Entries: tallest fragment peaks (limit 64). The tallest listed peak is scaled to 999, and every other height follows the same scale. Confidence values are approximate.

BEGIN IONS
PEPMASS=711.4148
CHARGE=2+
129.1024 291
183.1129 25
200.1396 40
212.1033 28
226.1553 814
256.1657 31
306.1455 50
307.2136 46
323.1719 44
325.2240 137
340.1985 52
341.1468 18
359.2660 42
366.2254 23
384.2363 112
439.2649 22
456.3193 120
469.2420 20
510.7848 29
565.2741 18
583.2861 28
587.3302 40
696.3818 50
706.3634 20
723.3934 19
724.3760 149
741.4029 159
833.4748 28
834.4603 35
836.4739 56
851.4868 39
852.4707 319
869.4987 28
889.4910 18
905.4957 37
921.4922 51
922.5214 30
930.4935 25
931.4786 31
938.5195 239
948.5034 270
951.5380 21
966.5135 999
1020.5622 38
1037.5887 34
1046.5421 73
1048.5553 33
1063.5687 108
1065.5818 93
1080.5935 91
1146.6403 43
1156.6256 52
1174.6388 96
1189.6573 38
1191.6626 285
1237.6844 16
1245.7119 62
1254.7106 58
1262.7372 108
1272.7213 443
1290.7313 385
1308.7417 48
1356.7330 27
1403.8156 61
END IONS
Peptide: QVRPNEKNPKVL
Match probability: 99%
Mass error: +0.0 ppm
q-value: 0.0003
Source protein: Synaptonemal complex protein 4 (syp-4, Q9N5K3)
Residues: 7-18
Residues whose order the peaks leave open: Q1-R3, P4-E6
Peak assignments: 359.27 [y3], 456.32 [y4], 384.24 [b3], 724.38 [b6], 852.47 [b7], 966.51 [b8], 1063.57 [b9], 1191.66 [b10], 1290.73 [b11], 366.23 [b3-18], 706.36 [b6-18], 834.46 [b7-18], 948.50 [b8-18], 1046.54 [b9-17], 1174.64 [b10-17], 587.33 [b10-18^2], 1272.72 [b11-18], 200.14 [a2], 696.38 [a6], 938.52 [a8], 1262.74 [a11], 212.10 [internal PN], 226.16 [internal PK], 325.22 [internal PKV], 340.20 [internal KNP], 341.15 [internal PNE], 439.26 [internal NPKV], 469.24 [internal PNEK], 583.29 [internal PNEKN]

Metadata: The sample was prepared from Caenorhabditis elegans. Conditions of this sample: strain: syp-4::ha(ie29); gfp::cosa-1(meIs8); genotype: HA-tagged SYP-4, GFP-tagged COSA-1; material: meiotic nuclei from germline; time: young adult (48 hours after L1); medium: peptone-enriched nematode growth medium with E. coli OP50; treatment: bait: anti-HA antibody (SYP-4::HA); extract: anti-HA immunoprecipitation, in-gel digestion. The proteins were cleaved with chymotrypsin.